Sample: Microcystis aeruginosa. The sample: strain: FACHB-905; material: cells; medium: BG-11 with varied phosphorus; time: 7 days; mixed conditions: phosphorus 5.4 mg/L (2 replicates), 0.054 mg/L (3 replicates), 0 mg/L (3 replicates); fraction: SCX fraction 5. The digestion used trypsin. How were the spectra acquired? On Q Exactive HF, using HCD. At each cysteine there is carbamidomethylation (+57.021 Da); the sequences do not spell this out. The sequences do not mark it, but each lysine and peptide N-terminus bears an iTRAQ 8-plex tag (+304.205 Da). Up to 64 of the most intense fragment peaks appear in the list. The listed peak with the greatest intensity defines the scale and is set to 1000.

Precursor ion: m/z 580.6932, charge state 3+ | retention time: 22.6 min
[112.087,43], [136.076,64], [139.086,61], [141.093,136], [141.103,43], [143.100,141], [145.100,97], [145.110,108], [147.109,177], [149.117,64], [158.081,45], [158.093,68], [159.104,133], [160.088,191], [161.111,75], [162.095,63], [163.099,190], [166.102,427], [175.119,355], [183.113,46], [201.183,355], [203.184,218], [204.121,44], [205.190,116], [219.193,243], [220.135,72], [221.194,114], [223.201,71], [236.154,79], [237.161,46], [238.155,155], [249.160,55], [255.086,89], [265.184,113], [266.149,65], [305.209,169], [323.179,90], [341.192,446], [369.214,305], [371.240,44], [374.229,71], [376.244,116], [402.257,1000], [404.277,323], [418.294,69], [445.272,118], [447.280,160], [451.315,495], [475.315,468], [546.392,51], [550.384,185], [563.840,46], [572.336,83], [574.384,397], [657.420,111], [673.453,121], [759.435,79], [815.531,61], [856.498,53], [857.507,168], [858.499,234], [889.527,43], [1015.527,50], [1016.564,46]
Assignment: VAVVTDSTLVK
Confidence in the match: 99%
Calculated mass: 1739.0654 Da | Precursor mass error: -4.4 ppm | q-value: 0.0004 | Residues the ladder does not order: T5-D6, S7-L9
Peaks accounted for: 451.315 = y1, 550.384 = y2, 404.277 = b1, 475.315 = b2, 574.384 = b3, 673.453 = b4, 889.527 = b6, 546.392 = a3, 305.209 = cleaved tag